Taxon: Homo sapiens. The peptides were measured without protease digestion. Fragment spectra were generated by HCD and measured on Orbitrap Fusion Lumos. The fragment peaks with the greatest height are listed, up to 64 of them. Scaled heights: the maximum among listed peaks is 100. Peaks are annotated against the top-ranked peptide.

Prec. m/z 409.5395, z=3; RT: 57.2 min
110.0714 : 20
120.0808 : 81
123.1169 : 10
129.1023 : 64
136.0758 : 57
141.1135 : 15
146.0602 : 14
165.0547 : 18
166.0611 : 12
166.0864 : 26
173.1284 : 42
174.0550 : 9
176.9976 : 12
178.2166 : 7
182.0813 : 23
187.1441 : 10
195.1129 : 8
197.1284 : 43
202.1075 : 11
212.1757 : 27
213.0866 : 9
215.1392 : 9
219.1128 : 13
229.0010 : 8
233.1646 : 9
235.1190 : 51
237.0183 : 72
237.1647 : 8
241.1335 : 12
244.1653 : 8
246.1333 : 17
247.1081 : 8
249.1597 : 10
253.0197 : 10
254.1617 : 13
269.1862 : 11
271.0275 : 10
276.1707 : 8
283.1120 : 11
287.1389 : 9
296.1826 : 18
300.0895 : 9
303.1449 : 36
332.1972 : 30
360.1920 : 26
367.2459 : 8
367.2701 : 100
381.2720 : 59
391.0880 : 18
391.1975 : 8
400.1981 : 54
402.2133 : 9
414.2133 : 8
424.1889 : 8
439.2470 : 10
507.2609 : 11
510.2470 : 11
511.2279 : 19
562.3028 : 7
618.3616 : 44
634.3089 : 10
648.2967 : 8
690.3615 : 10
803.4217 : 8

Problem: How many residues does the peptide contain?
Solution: The peptide has 9 residues.

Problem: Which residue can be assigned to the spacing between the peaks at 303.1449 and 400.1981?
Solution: They sit 97.0532 apart, and that matches proline (P) (residue mass 97.0528).

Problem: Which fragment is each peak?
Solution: y1 +F (166.0864), y2 +H (303.1449), y3 +P (400.1981), y6 +FKQ (803.4217), y6++ (402.2133), b3 +M[Oxidation]YI (424.1889), b6++ +FKQ (414.2133), y4-H2O (510.2470), y4-NH3 (511.2279), b2-CH4SO (247.1081), b3-CH4SO (360.1920), b4-CH4SO (507.2609), a2 (283.1120), imm. H (110.0714), imm. F (120.0808), imm. Y (136.0758)

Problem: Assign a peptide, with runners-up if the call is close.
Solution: M[Oxidation]YIFKQPHF (99%)

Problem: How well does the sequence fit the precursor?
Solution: Compared with the calculated m/z (409.5391), the error amounts to +1.0 ppm.

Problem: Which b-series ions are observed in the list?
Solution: b3 and b6.

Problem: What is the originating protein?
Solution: Phytanoyl-CoA dioxygenase domain-containing protein 1 (PHYHD1, Q5SRE7), residues 141 to 149.